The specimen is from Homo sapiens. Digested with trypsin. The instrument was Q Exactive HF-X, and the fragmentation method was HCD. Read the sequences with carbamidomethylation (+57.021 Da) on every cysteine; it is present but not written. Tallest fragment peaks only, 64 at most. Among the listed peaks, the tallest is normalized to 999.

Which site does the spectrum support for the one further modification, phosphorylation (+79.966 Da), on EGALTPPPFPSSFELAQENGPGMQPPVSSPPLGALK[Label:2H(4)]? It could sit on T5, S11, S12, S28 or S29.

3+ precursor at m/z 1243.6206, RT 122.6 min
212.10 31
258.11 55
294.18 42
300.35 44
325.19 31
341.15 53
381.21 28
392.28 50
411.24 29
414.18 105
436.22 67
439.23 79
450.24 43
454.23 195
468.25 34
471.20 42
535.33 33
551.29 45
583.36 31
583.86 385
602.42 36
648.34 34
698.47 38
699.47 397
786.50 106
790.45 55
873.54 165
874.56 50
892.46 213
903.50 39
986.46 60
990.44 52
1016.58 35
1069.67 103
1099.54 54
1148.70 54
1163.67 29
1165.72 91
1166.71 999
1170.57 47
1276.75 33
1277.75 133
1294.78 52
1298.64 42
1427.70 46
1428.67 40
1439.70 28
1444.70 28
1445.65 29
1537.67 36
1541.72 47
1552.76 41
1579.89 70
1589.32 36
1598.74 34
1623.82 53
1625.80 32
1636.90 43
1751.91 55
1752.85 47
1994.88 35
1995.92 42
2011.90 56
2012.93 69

T5 is the modified position, so the peptide reads EGALT[Phospho]PPPFPSSFELAQENGPGMQPPVSSPPLGALK[Label:2H(4)]. It is T5, and not S11, that fits b9 at 990.44 and y31++ at 1589.32. A modification at T5 accounts for b9 at 990.44 and y31++ at 1589.32, whereas one at S12 does not. It is T5, and not S28, that fits y12++ at 583.86, y9 at 873.54 and y12 at 1166.71.

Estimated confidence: 0.95
What each peak is: {"1166.71": "y12", "699.47": "y7", "583.86": "y12++", "892.46": "b9-H3PO4", "454.23": "b5-H3PO4", "873.54": "y9", "1277.75": "y13-NH3", "786.50": "y8", "414.18": "PGMQ internal", "1069.67": "y11", "439.23": "PPPF internal", "1579.89": "y16", "790.45": "y16++", "258.11": "b3", "1148.70": "y12-H2O", "1623.82": "b16-H3PO4", "990.44": "b9", "1294.78": "y13", "392.28": "y4", "551.29": "b6-H3PO4", "1636.90": "y17", "294.18": "PPV internal", "1552.76": "b15-H3PO4", "1537.67": "b14", "602.42": "y6", "1589.32": "y31++", "468.25": "PPVSS internal", "648.34": "b7-H3PO4", "1276.75": "y13-H2O", "535.33": "y11++", "212.10": "GPG internal", "1439.70": "b14-H3PO4", "381.21": "PPVS internal"}